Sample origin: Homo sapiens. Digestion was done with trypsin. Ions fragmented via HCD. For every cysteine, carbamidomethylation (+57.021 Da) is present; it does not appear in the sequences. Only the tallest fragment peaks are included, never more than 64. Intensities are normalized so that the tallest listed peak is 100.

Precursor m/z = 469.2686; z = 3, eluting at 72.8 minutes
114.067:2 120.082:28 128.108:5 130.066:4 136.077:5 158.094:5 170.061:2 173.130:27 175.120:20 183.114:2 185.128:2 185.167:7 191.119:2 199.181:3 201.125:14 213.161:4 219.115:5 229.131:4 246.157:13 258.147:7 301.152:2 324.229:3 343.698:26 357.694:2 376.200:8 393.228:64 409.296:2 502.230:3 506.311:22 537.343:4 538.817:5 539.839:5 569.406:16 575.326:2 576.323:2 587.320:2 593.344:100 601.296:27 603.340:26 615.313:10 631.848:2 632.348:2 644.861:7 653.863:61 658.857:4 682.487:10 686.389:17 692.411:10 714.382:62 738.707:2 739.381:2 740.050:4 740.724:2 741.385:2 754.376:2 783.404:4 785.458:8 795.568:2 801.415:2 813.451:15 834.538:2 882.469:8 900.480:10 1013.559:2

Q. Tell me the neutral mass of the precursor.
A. Neutral mass = 3 × (m/z − 1.00728) = 1404.784 Da.

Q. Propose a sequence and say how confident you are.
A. VTERDLVSLFAR [high, 99%]

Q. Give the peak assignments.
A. imm. F 120.082, y1-NH3 158.094, a2 173.130, y1 175.120, b2-H2O 183.114, LV-CO internal 185.167, FA-CO internal 191.119, b2 201.125, LV internal 213.161, FA internal 219.115, y2-NH3 229.131, y2 246.157, b5^2 301.152, b6^2 357.694, y3-NH3 376.200, y3 393.228, TERD internal 502.230, y4 506.311, y9^2 538.817, y5-NH3 576.323, y5 593.344, b5 601.296, y10^2 603.340, y11-H2O^2 644.861, y11^2 653.863, a6 686.389, y6 692.411, b6 714.382, a7 785.458, b7 813.451, b8-H2O 882.469, b8 900.480, b9 1013.559

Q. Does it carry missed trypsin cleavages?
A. The chain stayed uncut after R4, which makes 1.

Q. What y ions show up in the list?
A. y1, y2, y3, y4, y5, y6, y9, y10 and y11.

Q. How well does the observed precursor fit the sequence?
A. Referenced to the computed m/z of 469.2648, the error is +8.1 ppm.

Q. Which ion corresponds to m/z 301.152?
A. The ion b5^2 gives the peak at m/z 301.152; it corresponds to the first 5 residues (VTERD), charge 2+.